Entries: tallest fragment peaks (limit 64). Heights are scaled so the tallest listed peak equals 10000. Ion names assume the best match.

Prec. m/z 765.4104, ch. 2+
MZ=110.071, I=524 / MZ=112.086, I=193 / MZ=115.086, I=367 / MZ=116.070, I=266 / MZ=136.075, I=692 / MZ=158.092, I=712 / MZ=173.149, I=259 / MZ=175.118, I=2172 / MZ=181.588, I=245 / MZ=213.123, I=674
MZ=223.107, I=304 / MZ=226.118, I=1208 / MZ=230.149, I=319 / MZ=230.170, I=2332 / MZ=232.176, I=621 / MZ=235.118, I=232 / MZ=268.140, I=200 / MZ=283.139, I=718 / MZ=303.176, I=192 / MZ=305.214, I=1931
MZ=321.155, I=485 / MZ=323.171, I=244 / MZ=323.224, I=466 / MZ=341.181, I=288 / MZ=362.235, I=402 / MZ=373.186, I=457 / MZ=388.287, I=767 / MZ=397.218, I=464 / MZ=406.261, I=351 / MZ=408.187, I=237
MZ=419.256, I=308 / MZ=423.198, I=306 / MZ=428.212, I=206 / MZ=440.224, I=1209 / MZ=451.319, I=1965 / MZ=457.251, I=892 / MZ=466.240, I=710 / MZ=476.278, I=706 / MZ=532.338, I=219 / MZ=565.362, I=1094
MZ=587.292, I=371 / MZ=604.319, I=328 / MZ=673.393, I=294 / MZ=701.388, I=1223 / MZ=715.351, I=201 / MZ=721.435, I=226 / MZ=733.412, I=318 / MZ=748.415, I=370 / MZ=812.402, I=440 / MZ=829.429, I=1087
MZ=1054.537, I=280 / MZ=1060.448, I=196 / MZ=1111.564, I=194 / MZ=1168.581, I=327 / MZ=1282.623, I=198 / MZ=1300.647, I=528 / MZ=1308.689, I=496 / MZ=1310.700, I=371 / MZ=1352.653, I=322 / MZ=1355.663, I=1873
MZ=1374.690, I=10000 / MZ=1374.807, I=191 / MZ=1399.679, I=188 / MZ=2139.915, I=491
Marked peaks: [(175.118, "y1"), (303.176, "y2"), (457.251, "y4"), (604.319, "y5"), (829.429, "y7"), (1054.537, "y9"), (1111.564, "y10"), (1168.581, "y11"), (362.235, "b1"), (419.256, "b2"), (476.278, "b3"), (701.388, "b5"), (158.092, "y1-NH3"), (440.224, "y4-NH3"), (587.292, "y5-NH3"), (715.351, "y6-NH3"), (812.402, "y7-NH3"), (673.393, "a5"), (283.139, "int(GPQ)"), (323.171, "int(PQP)"), (373.186, "int(PQF)"), (112.086, "immonium R-NH3"), (305.214, "cleaved tag")]
Best hit: [TMTpro]-GGGPQPQFPGQR (firm)
Modifications: a TMTpro tag on the N-terminus
Chemical formula: C61[13C]7H105N19[15N]2O19
Precursor mass error: -0.6 ppm
Protein match: Death-inducer obliterator 1 (Dido1, Q8C9B9)
Organism: Mus musculus
Neutral mass: 1528.806 Da

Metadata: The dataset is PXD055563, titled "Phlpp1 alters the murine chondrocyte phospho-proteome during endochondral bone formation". The sample originates from Mus musculus. Enzyme: trypsin. Data were collected on Orbitrap Fusion Lumos.